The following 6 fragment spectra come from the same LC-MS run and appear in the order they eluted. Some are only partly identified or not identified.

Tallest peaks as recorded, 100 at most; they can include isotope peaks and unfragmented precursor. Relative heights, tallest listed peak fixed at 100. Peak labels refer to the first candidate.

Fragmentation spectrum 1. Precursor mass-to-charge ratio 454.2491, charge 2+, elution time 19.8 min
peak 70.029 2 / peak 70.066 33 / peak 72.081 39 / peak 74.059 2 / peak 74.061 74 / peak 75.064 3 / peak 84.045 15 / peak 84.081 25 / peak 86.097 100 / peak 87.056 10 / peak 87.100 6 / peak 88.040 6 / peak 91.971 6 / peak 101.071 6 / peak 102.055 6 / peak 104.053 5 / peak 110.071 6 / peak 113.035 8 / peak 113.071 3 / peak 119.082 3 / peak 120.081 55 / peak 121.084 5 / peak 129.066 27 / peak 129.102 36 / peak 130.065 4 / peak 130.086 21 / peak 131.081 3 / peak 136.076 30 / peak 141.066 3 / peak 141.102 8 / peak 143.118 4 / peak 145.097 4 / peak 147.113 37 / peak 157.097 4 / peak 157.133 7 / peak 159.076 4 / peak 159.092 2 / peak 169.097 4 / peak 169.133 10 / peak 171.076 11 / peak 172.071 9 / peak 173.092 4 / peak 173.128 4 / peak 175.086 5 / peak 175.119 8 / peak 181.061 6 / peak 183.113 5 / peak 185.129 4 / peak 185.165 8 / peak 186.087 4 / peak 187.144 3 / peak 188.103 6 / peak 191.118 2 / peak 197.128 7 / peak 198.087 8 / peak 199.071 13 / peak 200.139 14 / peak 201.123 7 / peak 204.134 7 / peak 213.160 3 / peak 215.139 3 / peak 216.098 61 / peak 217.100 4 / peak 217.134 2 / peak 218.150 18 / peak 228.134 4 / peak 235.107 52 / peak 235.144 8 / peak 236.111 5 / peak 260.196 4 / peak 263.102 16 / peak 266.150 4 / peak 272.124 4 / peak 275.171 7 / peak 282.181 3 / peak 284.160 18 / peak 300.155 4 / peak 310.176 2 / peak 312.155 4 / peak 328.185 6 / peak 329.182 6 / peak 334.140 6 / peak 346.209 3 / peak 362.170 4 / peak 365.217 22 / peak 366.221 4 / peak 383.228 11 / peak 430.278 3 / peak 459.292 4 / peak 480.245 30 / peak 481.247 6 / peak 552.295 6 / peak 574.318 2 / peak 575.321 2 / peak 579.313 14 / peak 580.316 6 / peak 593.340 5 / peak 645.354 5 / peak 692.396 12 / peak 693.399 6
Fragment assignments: {"147.113": "y1 +K", "218.150": "y2 +A", "365.217": "y3 +F", "480.245": "y4 +D", "579.313": "y5 +V", "692.396": "y6 +L", "216.098": "b2 +TN", "329.182": "b3 +L", "129.102": "y1-H2O", "130.086": "y1-NH3", "200.139": "y2-H2O", "201.123": "y2-NH3", "198.087": "b2-H2O", "199.071": "b2-NH3", "312.155": "b3-NH3", "74.061": "a1", "188.103": "a2", "185.165": "int(LV-CO)", "213.160": "int(LV)", "228.134": "int(NL)", "235.107": "int(DF-CO)", "263.102": "int(DF)", "328.185": "int(LVD)", "334.140": "int(DFA)", "362.170": "int(VDF)", "72.081": "V immonium", "84.081": "K-NH3 immonium", "86.097": "L/I immonium", "87.056": "N immonium", "88.040": "D immonium", "120.081": "F immonium", "75.064": "a1 13C", "87.100": "L/I immonium 13C", "121.084": "F immonium 13C", "217.100": "b2 13C", "236.111": "int(DF-CO) 13C", "366.221": "y3 13C", "481.247": "y4 13C", "580.316": "y5 13C", "693.399": "y6 13C"}
Hits:
- TNLVDFAK - 95%
Modified residues: none

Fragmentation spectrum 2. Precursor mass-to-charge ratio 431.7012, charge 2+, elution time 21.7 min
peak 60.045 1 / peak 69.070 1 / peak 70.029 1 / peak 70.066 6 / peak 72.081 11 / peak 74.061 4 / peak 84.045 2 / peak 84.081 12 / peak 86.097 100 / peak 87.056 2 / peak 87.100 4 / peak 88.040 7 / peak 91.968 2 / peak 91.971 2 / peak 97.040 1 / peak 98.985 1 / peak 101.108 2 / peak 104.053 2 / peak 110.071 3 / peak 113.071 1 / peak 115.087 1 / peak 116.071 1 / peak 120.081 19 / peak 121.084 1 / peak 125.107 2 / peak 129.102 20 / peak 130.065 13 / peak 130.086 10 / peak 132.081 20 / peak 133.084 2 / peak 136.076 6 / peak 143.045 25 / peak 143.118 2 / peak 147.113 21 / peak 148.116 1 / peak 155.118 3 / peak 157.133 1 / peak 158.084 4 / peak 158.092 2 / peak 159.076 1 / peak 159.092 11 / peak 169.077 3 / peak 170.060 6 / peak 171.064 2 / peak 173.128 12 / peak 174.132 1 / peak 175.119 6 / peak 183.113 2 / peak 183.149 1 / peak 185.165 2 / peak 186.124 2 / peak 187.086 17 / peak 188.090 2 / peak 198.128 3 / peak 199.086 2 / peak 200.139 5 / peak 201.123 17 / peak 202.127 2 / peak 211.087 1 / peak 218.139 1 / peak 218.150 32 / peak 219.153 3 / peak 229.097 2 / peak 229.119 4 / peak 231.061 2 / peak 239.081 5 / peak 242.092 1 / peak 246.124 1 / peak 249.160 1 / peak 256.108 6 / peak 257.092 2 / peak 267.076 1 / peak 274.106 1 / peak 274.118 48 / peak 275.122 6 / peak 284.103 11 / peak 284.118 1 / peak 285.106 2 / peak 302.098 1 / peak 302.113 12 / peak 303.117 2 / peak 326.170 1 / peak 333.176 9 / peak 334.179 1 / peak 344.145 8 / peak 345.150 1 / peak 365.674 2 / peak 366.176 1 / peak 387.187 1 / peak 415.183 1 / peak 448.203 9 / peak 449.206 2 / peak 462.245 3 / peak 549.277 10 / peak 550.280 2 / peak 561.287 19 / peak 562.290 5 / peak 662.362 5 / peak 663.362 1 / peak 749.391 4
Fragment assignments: {"147.113": "y1 +K", "218.150": "y2 +A", "333.176": "y3 +D", "448.203": "y4 +D", "561.287": "y5 +L", "302.113": "b2 +DW", "129.102": "y1-H2O", "130.086": "y1-NH3", "200.139": "y2-H2O", "201.123": "y2-NH3", "365.674": "y6-NH3²⁺", "284.103": "b2-H2O", "88.040": "a1", "274.118": "a2", "229.119": "int(LD)", "231.061": "int(DD)", "302.098": "int(DDA)", "344.145": "int(LDD)", "415.183": "int(LDDA)", "84.081": "K-NH3 immonium", "86.097": "L/I immonium", "101.108": "K immonium", "159.092": "W immonium", "87.100": "L/I immonium 13C", "148.116": "y1 13C", "202.127": "y2-NH3 13C", "219.153": "y2 13C", "275.122": "a2 13C", "285.106": "b2-H2O 13C", "303.117": "b2 13C", "334.179": "y3 13C", "345.150": "int(LDD) 13C", "366.176": "y6-NH3²⁺ 13C", "449.206": "y4 13C", "562.290": "y5 13C"}
Hits:
- DWLDDAK - 90%
Modified residues: none

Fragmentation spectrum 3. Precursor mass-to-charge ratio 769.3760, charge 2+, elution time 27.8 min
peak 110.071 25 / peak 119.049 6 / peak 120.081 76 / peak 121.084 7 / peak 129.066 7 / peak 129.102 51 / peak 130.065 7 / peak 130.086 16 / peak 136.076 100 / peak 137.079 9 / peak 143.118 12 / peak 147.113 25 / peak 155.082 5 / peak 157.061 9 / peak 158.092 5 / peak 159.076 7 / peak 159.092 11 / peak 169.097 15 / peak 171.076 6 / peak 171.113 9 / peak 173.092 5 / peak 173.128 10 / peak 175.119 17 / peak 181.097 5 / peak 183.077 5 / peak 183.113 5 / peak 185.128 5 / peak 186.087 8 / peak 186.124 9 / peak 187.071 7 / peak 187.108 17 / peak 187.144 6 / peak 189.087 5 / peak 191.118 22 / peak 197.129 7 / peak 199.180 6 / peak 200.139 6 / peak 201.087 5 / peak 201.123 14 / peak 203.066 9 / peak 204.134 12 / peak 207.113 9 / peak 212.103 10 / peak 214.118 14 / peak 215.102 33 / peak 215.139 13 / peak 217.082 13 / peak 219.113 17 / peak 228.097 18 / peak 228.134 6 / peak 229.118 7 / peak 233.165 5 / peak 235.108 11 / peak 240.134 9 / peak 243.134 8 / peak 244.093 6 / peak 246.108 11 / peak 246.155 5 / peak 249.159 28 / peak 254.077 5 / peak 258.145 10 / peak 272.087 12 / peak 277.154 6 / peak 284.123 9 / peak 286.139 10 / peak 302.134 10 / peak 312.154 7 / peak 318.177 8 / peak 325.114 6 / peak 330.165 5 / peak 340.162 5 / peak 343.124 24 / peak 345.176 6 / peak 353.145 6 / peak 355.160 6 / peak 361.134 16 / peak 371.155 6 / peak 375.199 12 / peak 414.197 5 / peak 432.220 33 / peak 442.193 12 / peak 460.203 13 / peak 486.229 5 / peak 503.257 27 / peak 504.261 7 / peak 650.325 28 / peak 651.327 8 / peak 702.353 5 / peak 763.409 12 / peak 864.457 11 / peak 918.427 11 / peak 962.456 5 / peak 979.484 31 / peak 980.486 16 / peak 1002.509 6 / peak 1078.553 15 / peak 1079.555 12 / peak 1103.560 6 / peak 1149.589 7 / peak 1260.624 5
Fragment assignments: {"175.119": "y1 +R", "1002.509": "y8", "1103.560": "y9 +T", "219.113": "b2 +FA", "158.092": "y1-NH3", "191.118": "a2", "120.081": "F immonium", "121.084": "F immonium 13C"}
Hits:
- FATDTDEEIEVLR - 80%

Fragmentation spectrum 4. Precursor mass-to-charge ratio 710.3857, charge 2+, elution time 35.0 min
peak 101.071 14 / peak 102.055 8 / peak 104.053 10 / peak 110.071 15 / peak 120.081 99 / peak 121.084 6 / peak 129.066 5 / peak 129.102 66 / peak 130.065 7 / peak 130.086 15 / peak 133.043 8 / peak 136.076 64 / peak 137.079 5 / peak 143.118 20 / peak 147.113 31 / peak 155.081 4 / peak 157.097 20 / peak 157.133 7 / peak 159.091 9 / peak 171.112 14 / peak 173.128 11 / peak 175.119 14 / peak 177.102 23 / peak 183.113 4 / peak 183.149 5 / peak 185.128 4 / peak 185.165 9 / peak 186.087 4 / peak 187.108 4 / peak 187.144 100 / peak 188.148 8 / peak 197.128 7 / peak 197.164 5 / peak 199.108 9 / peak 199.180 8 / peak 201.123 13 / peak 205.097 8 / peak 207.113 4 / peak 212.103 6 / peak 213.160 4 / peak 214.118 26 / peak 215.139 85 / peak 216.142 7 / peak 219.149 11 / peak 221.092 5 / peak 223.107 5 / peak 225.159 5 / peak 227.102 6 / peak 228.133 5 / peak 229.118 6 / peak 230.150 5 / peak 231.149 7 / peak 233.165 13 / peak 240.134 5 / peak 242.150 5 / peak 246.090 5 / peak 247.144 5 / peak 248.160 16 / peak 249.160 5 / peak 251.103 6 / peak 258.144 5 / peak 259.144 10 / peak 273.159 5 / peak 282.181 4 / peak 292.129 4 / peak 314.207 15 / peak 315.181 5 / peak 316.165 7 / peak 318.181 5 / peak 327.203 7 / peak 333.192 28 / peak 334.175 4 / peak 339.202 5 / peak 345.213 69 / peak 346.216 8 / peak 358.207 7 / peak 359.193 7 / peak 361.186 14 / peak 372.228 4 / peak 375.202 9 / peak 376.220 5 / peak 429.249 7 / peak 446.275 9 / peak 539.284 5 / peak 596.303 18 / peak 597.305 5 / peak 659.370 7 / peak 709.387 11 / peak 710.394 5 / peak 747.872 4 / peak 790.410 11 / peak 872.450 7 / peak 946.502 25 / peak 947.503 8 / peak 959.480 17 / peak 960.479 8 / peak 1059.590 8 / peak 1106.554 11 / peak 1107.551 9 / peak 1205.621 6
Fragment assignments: {"147.113": "y1 +K", "248.160": "y2 +T", "376.220": "y3 +Q", "539.284": "y4 +Y", "596.303": "y5 +G", "872.450": "y7 +YL", "959.480": "y8 +S", "1106.554": "y9 +F", "1205.621": "y10 +V", "215.139": "b2 +TL", "314.207": "b3 +V", "129.102": "y1-H2O", "130.086": "y1-NH3", "230.150": "y2-H2O", "358.207": "y3-H2O", "359.193": "y3-NH3", "197.128": "b2-H2O", "187.144": "a2", "143.118": "int(LG-CO)", "171.112": "int(LG)", "185.165": "int(LV-CO)", "213.160": "int(LV)", "219.149": "int(VF-CO)", "221.092": "int(GY)", "223.107": "int(SY-CO)", "247.144": "int(VF)", "251.103": "int(SY)", "292.129": "int(YQ)", "316.165": "int(VFS-H2O)", "334.175": "int(VFS)", "101.071": "Q immonium", "120.081": "F immonium", "136.076": "Y immonium", "121.084": "F immonium 13C", "137.079": "Y immonium 13C", "188.148": "a2 13C", "216.142": "b2 13C", "597.305": "y5 13C", "960.479": "y8 13C", "1107.551": "y9 13C"}
Hits:
- TLVFSYLGYQTK - 90%
Modified residues: none

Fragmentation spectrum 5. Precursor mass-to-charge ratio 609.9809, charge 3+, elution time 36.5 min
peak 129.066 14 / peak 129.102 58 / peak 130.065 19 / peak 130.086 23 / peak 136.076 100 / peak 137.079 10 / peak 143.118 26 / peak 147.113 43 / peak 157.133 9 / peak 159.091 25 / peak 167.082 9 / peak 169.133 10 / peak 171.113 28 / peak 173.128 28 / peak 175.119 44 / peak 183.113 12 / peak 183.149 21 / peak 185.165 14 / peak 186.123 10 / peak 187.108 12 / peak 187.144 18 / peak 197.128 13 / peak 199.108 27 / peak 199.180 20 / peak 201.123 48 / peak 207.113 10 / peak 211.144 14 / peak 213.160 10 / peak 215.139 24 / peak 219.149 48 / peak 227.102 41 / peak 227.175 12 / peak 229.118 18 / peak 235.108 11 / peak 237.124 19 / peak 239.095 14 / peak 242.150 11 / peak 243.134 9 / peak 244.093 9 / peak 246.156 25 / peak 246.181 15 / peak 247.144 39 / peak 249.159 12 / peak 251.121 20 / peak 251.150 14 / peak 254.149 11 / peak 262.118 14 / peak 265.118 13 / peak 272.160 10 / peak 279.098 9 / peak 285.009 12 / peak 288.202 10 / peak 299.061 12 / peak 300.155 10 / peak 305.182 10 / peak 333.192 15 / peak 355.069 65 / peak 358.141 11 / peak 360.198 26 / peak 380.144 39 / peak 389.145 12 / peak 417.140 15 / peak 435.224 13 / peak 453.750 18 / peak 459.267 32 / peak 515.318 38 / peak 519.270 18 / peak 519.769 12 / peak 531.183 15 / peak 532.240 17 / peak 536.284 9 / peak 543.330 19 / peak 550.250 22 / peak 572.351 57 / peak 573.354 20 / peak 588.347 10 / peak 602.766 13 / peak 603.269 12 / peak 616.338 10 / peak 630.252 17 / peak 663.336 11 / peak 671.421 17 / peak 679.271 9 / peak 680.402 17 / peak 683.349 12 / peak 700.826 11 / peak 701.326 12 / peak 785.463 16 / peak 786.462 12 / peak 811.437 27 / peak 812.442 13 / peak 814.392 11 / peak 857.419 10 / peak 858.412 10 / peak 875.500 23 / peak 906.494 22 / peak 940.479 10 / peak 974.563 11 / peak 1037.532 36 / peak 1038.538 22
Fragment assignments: {"147.113": "y1 +K", "246.181": "y2 +V", "680.402": "y6", "811.437": "y7 +M", "940.479": "y8 +E", "1037.532": "y9 +P", "519.270": "y9²⁺", "171.113": "b2 +VA", "272.160": "b3 +T", "435.224": "b4 +Y", "550.250": "b5 +D", "663.336": "b6 +L", "129.102": "y1-H2O", "130.086": "y1-NH3", "254.149": "b3-H2O", "532.240": "b5-H2O", "143.118": "a2", "358.141": "int(PEM)", "380.144": "int(TYD)", "679.271": "int(PEMSAY)", "136.076": "Y immonium", "137.079": "Y immonium 13C", "519.769": "y9²⁺ 13C", "812.442": "y7 13C", "1038.538": "y9 13C"}
Hits:
- VATYDLQPEMSAYLVK - 99%
Modified residues: none

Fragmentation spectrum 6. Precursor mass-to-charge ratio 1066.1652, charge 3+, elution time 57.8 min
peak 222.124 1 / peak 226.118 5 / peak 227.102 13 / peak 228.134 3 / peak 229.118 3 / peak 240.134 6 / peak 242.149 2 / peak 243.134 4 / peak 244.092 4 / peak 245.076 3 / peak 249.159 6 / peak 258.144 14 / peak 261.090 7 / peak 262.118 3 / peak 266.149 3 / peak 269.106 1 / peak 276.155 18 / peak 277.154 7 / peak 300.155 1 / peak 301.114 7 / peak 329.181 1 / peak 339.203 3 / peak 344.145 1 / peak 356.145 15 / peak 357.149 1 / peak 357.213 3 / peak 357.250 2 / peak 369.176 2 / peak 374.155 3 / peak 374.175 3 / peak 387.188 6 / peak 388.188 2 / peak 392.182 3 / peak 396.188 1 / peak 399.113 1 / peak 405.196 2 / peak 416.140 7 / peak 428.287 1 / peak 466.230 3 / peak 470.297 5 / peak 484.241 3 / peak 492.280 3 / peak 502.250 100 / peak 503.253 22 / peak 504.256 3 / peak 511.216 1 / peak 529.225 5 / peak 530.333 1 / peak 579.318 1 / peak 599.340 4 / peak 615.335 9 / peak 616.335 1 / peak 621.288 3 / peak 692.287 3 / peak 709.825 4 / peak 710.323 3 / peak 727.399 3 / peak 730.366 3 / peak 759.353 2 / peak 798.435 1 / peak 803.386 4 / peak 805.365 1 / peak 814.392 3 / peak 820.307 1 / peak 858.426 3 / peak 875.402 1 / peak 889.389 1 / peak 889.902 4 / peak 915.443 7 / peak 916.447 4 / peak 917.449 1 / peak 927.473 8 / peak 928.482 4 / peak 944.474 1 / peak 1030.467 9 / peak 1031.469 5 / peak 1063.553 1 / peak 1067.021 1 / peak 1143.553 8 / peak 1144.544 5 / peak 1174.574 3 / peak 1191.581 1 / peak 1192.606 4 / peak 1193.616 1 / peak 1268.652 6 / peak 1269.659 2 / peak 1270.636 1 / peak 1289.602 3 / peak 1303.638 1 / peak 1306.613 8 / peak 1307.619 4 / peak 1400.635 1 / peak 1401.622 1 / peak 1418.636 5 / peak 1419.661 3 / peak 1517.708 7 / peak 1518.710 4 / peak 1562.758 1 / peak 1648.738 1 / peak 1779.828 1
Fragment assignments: {"276.155": "y2 +EK", "405.196": "y3 +E", "502.250": "y4 +P", "615.335": "y5 +I", "730.366": "y6 +D", "858.426": "y7 +Q", "915.443": "y8 +G", "1030.467": "y9 +D", "1143.553": "y10 +L", "1306.613": "y11 +Y", "357.213": "b3 +DKL", "470.297": "b4 +L", "599.340": "b5 +E", "727.399": "b7 +GA", "798.435": "b8 +A", "1174.574": "b11 +NFD", "1289.602": "b12 +D", "1418.636": "b13 +E", "709.825": "b13²⁺", "1517.708": "b14 +V", "759.353": "b14²⁺", "1648.738": "b15 +M", "258.144": "y2-H2O", "387.188": "y3-H2O", "484.241": "y4-H2O", "226.118": "b2-H2O", "227.102": "b2-NH3", "339.203": "b3-H2O", "1400.635": "b13-H2O", "229.118": "int(EV)", "243.134": "int(LE)", "244.092": "int(QD)", "245.076": "int(DE)", "249.159": "int(LY-CO)", "261.090": "int(ME)", "262.118": "int(NF)", "277.154": "int(LY)", "300.155": "int(LEG)", "301.114": "int(DGQ)", "344.145": "int(DEV)", "356.145": "int(PEE)", "374.175": "int(MEL)", "392.182": "int(YLD)", "416.140": "int(DGQD)", "357.149": "int(PEE) 13C", "388.188": "y3-H2O 13C", "503.253": "y4 13C", "504.256": "y4 13C2", "616.335": "y5 13C", "710.323": "b13²⁺ 13C", "916.447": "y8 13C", "917.449": "y8 13C2", "1031.469": "y9 13C", "1307.619": "y11 13C", "1518.710": "b14 13C"}
Hits:
- DKLLEGAANFDDEVMELYLDGQDIPEEK - 99%
Modified residues: none

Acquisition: Enzymatic digestion was performed using trypsin. Precursors were fragmented using HCD; instrument: Q Exactive.